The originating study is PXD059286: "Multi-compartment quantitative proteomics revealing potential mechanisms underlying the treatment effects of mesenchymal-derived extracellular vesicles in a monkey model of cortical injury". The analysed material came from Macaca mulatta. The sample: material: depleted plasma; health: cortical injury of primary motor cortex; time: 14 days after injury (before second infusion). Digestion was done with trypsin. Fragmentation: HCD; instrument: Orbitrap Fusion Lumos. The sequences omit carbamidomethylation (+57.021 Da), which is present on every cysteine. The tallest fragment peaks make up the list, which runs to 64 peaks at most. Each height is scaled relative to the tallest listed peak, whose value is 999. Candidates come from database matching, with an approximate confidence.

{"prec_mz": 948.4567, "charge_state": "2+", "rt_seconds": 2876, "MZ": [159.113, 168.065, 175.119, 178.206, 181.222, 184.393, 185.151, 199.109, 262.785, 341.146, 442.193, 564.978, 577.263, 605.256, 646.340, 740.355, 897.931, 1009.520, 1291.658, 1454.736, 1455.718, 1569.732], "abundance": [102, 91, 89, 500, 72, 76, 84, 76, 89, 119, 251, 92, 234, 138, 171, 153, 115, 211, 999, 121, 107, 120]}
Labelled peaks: y1 +R 175.119, y5 740.355, y8 +GLV 1009.520, y11 +PNA 1291.658, y11^2 646.340, y12 +Y 1454.736, y15^2 +PEN 897.931, b2 +TP 199.109, b4 +EN 442.193, b5 +Y 605.256, a5 577.263, internal-PEN 341.146
Likeliest peptide: TPENYPNAGLVKNYCR
Estimated confidence: highly likely, 90%
Elemental formula: C82H126N24O26S | Calculated monoisotopic mass: 1894.8996 Da | Error: -0.4 ppm | Matched intensity: 67% | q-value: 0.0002 | Neutral mass: 1894.899 Da | Residues the ladder does not order: E3-N4, P6-A8, G9-V11, K12-C15